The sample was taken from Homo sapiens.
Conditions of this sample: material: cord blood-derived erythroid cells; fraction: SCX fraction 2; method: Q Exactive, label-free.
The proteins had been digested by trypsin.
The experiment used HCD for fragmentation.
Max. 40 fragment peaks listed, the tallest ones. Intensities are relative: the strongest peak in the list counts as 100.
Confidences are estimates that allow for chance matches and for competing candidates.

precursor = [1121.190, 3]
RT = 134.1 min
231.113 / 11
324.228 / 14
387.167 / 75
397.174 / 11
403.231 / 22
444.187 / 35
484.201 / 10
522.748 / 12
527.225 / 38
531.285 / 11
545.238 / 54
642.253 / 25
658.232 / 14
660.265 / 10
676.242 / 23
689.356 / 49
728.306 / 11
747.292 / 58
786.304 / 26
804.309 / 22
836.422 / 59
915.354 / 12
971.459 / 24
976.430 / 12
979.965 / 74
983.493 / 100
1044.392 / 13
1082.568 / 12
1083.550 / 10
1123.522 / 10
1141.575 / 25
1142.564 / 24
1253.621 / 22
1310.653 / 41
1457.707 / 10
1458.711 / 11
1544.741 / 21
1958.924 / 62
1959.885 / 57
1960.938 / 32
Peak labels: 403.23 is y(4)+ | 531.29 is y(5)+ | 689.36 is y(7)+ | 836.42 is y(8)+ | 983.49 is y(9)+ | 1082.57 is y(10)+ | 1253.62 is y(12)+ | 1310.65 is y(13)+ | 1457.71 is y(14)+ | 1544.74 is y(15)+ | 1958.92 is y(19)+ | 979.97 is y(19)++ | 1141.58 is y(22)++ | 971.46 is y(19)-NH3++ | 387.17 is b(3)-NH3+ | 444.19 is b(4)-NH3+ | 545.24 is b(5)-NH3+ | 660.27 is b(6)-NH3+ | 747.29 is b(7)-NH3+ | 804.31 is b(8)-NH3+ | 324.23 is internal PLL | 1458.71 is y(14)+ 13C
Peptide call: QFQGTDSGEEPLLPTSESFGGNVFFSAQNAAK picked at isotope +1
P(correct): 65%
Alternatives: Q[Deamidated]FQGTDSGEEPLLPTSESFGGNVFFSAQNAAK (prob. 25%)
The 1 Da shift has two readings: isotope or deamidation.
Protein: Proliferation marker protein Ki-67 (MKI67, P46013); Species: Homo sapiens